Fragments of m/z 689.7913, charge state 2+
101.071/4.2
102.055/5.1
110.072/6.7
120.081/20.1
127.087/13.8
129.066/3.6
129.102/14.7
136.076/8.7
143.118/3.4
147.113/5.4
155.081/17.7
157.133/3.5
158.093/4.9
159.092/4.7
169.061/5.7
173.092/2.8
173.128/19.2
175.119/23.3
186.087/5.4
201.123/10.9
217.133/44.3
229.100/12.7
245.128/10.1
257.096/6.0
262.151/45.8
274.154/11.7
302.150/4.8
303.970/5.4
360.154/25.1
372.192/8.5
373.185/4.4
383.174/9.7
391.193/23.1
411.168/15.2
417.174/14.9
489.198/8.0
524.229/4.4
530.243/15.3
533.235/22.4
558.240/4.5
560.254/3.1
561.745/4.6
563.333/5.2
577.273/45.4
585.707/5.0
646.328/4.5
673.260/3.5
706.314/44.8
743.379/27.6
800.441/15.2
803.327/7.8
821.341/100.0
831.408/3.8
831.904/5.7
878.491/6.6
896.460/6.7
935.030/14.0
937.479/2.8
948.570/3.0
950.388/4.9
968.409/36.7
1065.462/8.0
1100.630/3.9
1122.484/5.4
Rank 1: C(+39.99)LGPFDEWESR (0.75) / another sequence or form (0.25)
Marked peaks: 102.055 [imm E], 120.081 [imm F], 127.087 [internal-GP-CO], 155.081 [internal-GP], 158.093 [y1-NH3+], 159.092 [imm W], 175.119 [y1+], 217.133 [internal-PF-CO], 229.100 [a2+], 245.128 [internal-PF], 257.096 [b2+], 262.151 [y2+], 302.150 [internal-GPF], 360.154 [internal-PFD], 373.185 [y3-H2O+], 383.174 [a4+], 391.193 [y3+], 411.168 [b4+], 417.174 [internal-GPFD], 489.198 [internal-PFDE], 524.229 [y8-H2O++], 530.243 [a5+], 533.235 [y8++], 558.240 [b5+], 561.745 [y9++], 577.273 [y4+], 673.260 [b6+], 706.314 [y5+], 803.327 [y6-H2O+], 821.341 [y6+], 968.409 [y7+], 1065.462 [y8+], 1122.484 [y9+]

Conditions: The biological source of the sample is Mus musculus. Tissue proteins run briefly into an SDS-PAGE gel, single band excised, trypsin digested; label-free shotgun LC-MS/MS on a Q Exactive HF; Mascot search against mouse SwissProt. Cleavage enzyme: trypsin. Fragmentation by HCD; spectra measured on Q Exactive HF.